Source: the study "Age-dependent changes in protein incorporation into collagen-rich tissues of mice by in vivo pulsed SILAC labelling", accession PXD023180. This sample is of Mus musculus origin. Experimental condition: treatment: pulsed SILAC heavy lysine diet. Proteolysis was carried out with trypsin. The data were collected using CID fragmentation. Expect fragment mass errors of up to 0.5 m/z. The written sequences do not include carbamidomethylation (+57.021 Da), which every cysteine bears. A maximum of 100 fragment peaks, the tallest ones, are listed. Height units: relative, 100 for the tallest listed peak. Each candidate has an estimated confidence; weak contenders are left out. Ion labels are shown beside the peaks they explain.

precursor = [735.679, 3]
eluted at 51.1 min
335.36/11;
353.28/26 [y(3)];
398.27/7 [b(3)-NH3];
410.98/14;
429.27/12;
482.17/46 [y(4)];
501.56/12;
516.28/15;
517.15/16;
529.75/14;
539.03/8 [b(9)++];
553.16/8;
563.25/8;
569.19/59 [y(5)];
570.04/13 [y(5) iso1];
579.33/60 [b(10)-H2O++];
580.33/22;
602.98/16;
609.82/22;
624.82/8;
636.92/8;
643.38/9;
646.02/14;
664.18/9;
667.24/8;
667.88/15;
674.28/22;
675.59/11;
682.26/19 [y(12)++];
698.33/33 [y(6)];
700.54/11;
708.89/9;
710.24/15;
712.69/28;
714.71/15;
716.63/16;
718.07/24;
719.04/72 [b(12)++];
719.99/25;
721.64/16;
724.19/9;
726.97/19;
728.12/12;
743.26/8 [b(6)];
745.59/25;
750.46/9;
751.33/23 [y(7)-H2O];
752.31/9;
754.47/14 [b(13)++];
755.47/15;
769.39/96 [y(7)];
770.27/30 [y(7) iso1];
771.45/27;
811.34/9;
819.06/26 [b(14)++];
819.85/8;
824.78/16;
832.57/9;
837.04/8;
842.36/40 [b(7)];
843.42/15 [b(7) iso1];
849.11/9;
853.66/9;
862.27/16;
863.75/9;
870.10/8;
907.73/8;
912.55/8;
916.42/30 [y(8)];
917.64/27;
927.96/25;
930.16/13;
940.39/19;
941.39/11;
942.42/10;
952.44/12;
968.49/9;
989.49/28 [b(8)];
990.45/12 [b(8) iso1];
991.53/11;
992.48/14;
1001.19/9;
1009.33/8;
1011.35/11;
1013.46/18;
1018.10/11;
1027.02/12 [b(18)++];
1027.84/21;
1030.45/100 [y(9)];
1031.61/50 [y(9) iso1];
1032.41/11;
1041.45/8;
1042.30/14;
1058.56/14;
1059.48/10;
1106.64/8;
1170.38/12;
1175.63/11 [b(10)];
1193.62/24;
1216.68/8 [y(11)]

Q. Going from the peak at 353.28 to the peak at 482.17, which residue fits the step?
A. A residue mass of 129.04, that of glutamate (E), matches the observed gap of 128.89.

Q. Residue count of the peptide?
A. 19 amino acid residues.

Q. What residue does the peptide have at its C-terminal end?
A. K, lysine.

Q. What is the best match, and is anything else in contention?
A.
1. NHYQAEVFSVNFAESEEAK[Label:13C(6)] | 0.99